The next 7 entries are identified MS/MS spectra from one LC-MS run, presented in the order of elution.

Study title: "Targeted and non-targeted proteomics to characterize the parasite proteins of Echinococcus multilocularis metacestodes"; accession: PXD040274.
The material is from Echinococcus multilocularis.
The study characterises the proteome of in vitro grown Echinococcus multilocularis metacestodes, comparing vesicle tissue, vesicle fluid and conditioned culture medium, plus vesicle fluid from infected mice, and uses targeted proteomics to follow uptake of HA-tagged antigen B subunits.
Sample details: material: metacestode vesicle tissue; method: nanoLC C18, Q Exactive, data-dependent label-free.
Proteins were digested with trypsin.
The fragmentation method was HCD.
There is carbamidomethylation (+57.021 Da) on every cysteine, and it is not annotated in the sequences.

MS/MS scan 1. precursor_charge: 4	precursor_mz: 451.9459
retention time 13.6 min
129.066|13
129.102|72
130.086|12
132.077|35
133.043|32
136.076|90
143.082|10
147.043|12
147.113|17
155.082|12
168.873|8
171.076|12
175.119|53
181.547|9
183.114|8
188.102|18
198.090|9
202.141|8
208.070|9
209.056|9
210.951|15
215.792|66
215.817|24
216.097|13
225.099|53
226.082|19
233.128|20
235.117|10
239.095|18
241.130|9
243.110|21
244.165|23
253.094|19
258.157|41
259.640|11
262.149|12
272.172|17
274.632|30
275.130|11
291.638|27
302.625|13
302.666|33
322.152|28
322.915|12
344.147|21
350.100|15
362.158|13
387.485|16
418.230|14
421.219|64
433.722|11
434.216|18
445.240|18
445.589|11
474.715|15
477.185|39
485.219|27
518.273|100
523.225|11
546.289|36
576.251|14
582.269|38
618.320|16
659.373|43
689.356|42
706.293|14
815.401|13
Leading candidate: SHHDVEKDNCPYM(ox)R with an M+1 precursor
Confidence in the match: 99%
Other contenders: nothing close
Neutral mass: 1803.754 Da (M+1 peak) | Residues the ladder does not order: S1-H2, E6-D8, N9-C10
What each peak is: imm C(cam) = 133.043 | imm Y = 136.076 | y1 = 175.119 | b2 = 225.099 | b4 2+ = 239.095 | y3 2+ = 243.110 | y2-CH4SO = 258.157 | y4-CH4SO 2+ = 259.640 | y4 2+ = 291.638 | y2 = 322.152 | b3-H2O = 344.147 | b3 = 362.158 | y3-CH4SO = 421.219 | b8 2+ = 474.715 | b4 = 477.185 | y3 = 485.219 | y4-CH4SO = 518.273 | b9-NH3 2+ = 523.225 | b5 = 576.251 | y4 = 582.269

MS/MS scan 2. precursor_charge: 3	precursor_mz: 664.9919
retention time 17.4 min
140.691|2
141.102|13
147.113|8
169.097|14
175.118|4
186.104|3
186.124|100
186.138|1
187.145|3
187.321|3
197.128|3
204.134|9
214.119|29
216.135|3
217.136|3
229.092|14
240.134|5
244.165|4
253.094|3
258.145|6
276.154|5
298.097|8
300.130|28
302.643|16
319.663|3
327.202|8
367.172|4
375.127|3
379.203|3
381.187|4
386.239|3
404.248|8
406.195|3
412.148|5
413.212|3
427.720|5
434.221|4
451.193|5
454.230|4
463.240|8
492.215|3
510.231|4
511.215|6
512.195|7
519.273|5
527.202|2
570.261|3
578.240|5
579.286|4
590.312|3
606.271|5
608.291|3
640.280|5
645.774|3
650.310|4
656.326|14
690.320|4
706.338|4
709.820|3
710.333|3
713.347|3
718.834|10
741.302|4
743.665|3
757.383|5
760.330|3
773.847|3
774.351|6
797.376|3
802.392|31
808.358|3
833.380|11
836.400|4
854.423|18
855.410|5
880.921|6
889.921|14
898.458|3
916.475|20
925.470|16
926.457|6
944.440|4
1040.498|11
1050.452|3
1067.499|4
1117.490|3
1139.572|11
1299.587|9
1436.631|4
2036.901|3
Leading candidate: NVLTQHCVDAPTHDKEK with an M+1 precursor
Confidence in the match: 99%
Other contenders: nothing close
Neutral mass: 1991.954 Da (M+1 peak) | Residues the ladder does not order: N1-V2, T4-Q5
What each peak is: internal-AP-CO = 141.102 | y1 = 147.113 | internal-AP = 169.097 | a2 = 186.124 | b2 = 214.119 | internal-HD = 253.094 | y2-H2O = 258.145 | y2 = 276.154 | internal-HC = 298.097 | y5-H2O 2+ = 319.663 | b3 = 327.202 | internal-TQH = 367.172 | y6 2+ = 379.203 | internal-HDK = 381.187 | y3-H2O = 386.239 | y3 = 404.248 | y7 2+ = 427.720 | internal-PTHD = 451.193 | y8-H2O 2+ = 454.230 | y8 2+ = 463.240 | internal-HDKE = 510.231 | internal-HCVD = 512.195 | y4 = 519.273 | internal-TQHC = 527.202 | internal-PTHDK = 579.286 | y11 2+ = 650.310 | y5 = 656.326 | y12-H2O 2+ = 709.820 | y12-NH3 2+ = 710.333 | y12 2+ = 718.834 | y6 = 757.383 | y13-H2O 2+ = 773.847 | y13-NH3 2+ = 774.351 | y14 2+ = 833.380 | y7 = 854.423 | y15-H2O 2+ = 880.921 | y15 2+ = 889.921 | y8 = 925.470 | y9 = 1040.498 | b9-NH3 = 1050.452 | b9 = 1067.499 | y10 = 1139.572 | y11 = 1299.587 | y12 = 1436.631

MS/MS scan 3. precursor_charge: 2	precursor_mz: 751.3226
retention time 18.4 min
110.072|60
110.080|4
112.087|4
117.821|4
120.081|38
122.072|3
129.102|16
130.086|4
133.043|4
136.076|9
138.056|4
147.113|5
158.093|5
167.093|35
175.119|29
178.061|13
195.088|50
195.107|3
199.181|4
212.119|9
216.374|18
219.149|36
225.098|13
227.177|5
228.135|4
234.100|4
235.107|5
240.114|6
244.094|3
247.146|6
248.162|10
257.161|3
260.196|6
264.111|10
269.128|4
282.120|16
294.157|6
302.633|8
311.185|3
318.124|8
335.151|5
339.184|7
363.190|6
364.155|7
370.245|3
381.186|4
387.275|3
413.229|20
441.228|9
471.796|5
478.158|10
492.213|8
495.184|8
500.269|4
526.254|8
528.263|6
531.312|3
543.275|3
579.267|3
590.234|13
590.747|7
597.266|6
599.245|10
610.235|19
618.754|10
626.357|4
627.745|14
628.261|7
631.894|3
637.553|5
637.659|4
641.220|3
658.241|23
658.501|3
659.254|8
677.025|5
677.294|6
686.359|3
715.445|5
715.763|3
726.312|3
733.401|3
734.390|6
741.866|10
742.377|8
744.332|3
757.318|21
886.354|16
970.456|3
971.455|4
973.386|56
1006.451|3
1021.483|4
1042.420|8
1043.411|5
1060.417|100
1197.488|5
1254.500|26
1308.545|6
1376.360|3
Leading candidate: FVGHSSEVYCCR with an M+1 precursor
Confidence in the match: 99%
Other contenders: nothing close
Neutral mass: 1500.631 Da (M+1 peak) | Residues the ladder does not order: none
What each peak is: imm H = 110.072 | imm R-NH3 = 112.087 | imm F = 120.081 | imm C(cam) = 133.043 | imm Y = 136.076 | y1-NH3 = 158.093 | internal-GH-CO = 167.093 | y1 = 175.119 | internal-GH = 195.088 | a2 = 219.149 | internal-HS = 225.098 | b2 = 247.146 | internal-GHS-H2O = 264.111 | internal-GHS = 282.120 | internal-VGH = 294.157 | y2-NH3 = 318.124 | y2 = 335.151 | a4 = 413.229 | b4 = 441.228 | y3-NH3 = 478.158 | y3 = 495.184 | b5 = 528.263 | y9-H2O 2+ = 590.234 | b6-H2O = 597.266 | y9 2+ = 599.245 | y10-H2O 2+ = 618.754 | y10 2+ = 627.745 | y4-NH3 = 641.220 | y4 = 658.241 | y11 2+ = 677.294 | b7-H2O = 726.312 | b7 = 744.332 | y5 = 757.318 | y6 = 886.354 | y7 = 973.386 | b9 = 1006.451 | y8-H2O = 1042.420 | y8-NH3 = 1043.411 | y8 = 1060.417 | y9 = 1197.488 | y10 = 1254.500

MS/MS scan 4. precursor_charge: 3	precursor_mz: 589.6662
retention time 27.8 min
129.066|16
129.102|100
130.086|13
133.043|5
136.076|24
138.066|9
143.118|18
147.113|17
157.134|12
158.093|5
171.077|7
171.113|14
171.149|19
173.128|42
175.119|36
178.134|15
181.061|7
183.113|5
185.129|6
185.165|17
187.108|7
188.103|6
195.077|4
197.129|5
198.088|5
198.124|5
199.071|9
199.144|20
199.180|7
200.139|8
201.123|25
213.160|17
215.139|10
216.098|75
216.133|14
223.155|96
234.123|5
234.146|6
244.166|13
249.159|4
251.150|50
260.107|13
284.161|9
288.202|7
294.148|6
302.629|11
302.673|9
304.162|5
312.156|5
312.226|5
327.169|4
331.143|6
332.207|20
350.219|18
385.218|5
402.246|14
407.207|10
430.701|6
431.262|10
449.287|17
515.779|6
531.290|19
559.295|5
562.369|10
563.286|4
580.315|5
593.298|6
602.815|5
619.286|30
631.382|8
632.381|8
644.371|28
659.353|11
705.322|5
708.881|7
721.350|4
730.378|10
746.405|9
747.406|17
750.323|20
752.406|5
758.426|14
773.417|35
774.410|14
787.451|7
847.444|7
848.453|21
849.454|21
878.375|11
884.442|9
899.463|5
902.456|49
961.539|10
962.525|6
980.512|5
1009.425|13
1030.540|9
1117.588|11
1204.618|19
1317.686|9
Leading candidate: HIVVLSSKEELENLR with an M+1 precursor
Confidence in the match: 99%
Other contenders: nothing close
Neutral mass: 1765.977 Da (M+1 peak) | Residues the ladder does not order: H1-I2
What each peak is: y1-NH3 = 158.093 | y1 = 175.119 | a2 = 223.155 | b2 = 251.150 | y2 = 288.202 | internal-IVV = 312.226 | b3-H2O = 332.207 | b3 = 350.219 | y3-NH3 = 385.218 | y3 = 402.246 | b4 = 449.287 | y8 2+ = 515.779 | y4 = 531.290 | y9 2+ = 559.295 | b5 = 562.369 | y10 2+ = 602.815 | y5 = 644.371 | y11 2+ = 659.353 | y12 2+ = 708.881 | y13 2+ = 758.426 | y6 = 773.417 | y7-H2O = 884.442 | y7 = 902.456 | y8 = 1030.540 | y9 = 1117.588 | y10 = 1204.618 | y11 = 1317.686

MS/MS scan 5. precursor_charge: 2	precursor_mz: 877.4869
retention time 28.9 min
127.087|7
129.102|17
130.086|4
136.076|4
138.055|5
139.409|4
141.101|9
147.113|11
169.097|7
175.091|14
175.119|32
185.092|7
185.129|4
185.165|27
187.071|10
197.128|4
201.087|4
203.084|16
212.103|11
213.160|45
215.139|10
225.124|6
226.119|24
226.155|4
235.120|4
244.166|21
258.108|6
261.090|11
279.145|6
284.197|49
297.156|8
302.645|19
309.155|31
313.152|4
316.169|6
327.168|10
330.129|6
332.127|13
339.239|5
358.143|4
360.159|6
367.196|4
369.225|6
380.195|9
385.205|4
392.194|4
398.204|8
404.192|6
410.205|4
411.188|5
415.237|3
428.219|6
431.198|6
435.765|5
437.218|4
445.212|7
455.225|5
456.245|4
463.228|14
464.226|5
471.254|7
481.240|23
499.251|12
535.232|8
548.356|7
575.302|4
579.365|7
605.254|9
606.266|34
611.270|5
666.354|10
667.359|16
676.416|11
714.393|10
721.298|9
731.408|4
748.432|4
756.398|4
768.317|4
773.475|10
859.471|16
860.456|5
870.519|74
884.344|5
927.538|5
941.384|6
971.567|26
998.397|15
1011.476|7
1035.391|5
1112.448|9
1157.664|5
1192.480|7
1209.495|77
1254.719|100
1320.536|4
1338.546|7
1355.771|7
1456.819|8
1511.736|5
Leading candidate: APQTTPSVTPPPPPPIR with an M+1 precursor
Confidence in the match: 99%
Other contenders: nothing close
Neutral mass: 1752.959 Da (M+1 peak) | Residues the ladder does not order: A1-P2, S7-V8, P13-I16
What each peak is: a2 = 141.101 | b2 = 169.097 | y1 = 175.119 | b3-H2O = 279.145 | b3 = 297.156 | internal-PQT-H2O = 309.155 | internal-PQT = 327.168 | b4-H2O = 380.195 | b4 = 398.204 | y8 2+ = 435.765 | a5 = 471.254 | b5-H2O = 481.240 | b5 = 499.251 | y5 = 579.365 | y6 = 676.416 | y7 = 773.475 | y8 = 870.519 | y9 = 971.567 | y11 = 1157.664 | y12 = 1254.719 | y13 = 1355.771 | y14 = 1456.819

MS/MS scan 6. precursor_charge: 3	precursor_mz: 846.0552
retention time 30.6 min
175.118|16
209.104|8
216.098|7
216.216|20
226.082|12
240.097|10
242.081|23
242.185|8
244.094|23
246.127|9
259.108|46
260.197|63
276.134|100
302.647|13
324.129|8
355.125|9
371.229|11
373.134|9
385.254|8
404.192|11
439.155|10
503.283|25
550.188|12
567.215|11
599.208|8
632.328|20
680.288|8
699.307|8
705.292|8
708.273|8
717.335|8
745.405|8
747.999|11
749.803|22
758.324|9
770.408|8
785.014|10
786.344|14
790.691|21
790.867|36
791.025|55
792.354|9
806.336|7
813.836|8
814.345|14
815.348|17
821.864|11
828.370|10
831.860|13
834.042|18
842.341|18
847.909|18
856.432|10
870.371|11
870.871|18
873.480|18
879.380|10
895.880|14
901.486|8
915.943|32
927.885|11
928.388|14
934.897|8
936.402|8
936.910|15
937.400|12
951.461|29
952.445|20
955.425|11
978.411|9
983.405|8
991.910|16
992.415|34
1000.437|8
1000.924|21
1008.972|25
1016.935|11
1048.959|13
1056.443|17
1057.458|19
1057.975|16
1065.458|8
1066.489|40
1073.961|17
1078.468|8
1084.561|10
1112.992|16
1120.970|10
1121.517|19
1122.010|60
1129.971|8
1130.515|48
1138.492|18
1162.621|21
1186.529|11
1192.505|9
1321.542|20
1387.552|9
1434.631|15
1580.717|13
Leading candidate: FQQDDAHIFCREDQIENEIK with an M+1 precursor
Confidence in the match: 99%
Other contenders: nothing close
Neutral mass: 2535.144 Da (M+1 peak) | Residues the ladder does not order: F1-Q2, C10-D13, I19-K20
What each peak is: internal-AH = 209.104 | internal-QD-CO = 216.098 | y2-H2O = 242.185 | internal-QD = 244.094 | b2-NH3 = 259.108 | y2 = 260.197 | b2 = 276.134 | internal-DAH = 324.129 | internal-EDQ-H2O = 355.125 | y3-H2O = 371.229 | internal-EDQ = 373.134 | b3 = 404.192 | internal-DDAH = 439.155 | y4 = 503.283 | y5 = 632.328 | b6 = 705.292 | y11 2+ = 717.335 | y6 = 745.405 | y12 2+ = 790.867 | a7 = 814.345 | a7 M+1 = 815.348 | b13 2+ = 831.860 | b7 = 842.341 | y7-NH3 = 856.432 | b14 2+ = 895.880 | y14 2+ = 915.943 | b8-H2O = 937.400 | y15 2+ = 951.461 | b8 = 955.425 | y16 2+ = 1008.972 | b16 2+ = 1016.935 | y17-NH3 2+ = 1057.975 | b17-NH3 2+ = 1065.458 | y17 2+ = 1066.489 | b17 2+ = 1073.961 | y18-H2O 2+ = 1121.517 | y18-NH3 2+ = 1122.010 | b18-NH3 2+ = 1129.971 | y18 2+ = 1130.515 | b18 2+ = 1138.492 | b19-NH3 2+ = 1186.529 | y12 = 1580.717

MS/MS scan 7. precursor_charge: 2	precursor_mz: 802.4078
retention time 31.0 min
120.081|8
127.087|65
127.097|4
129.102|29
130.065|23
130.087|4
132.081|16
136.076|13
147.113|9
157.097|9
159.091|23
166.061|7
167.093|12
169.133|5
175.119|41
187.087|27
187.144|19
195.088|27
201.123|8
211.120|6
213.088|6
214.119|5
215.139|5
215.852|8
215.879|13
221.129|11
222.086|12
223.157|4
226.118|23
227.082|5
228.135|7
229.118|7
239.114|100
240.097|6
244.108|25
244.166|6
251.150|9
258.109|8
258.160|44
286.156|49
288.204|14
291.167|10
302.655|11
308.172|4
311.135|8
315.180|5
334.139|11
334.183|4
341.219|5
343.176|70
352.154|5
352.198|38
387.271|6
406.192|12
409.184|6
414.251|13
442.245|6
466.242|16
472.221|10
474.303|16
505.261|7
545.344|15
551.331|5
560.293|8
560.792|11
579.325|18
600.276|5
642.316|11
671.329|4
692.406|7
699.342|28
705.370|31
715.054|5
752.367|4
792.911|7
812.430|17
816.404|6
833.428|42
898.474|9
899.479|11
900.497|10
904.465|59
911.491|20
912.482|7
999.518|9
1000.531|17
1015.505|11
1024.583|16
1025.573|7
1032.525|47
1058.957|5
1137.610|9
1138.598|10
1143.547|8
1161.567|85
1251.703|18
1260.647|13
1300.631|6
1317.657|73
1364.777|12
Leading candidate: VWGVEQAQCASVIR with an M+1 precursor
Confidence in the match: 99%
Other contenders: nothing close
Neutral mass: 1602.801 Da (M+1 peak) | Residues the ladder does not order: none
What each peak is: internal-GV-CO = 129.102 | internal-GV = 157.097 | imm W = 159.091 | y1 = 175.119 | internal-VE-CO = 201.123 | internal-VE = 229.118 | internal-EQ-H2O = 240.097 | internal-WG = 244.108 | internal-EQ = 258.109 | a2 = 258.160 | b2 = 286.156 | y2 = 288.204 | a3 = 315.180 | b3 = 343.176 | y3 = 387.271 | a4 = 414.251 | b4 = 442.245 | internal-WGVE = 472.221 | y4 = 474.303 | y5 = 545.344 | b6 = 699.342 | y6 = 705.370 | y13 2+ = 752.367 | y7-NH3 = 816.404 | y7 = 833.428 | y8 = 904.465 | y9-NH3 = 1015.505 | y9 = 1032.525 | y10-H2O = 1143.547 | y10 = 1161.567 | y11 = 1260.647 | y12-NH3 = 1300.631 | y12 = 1317.657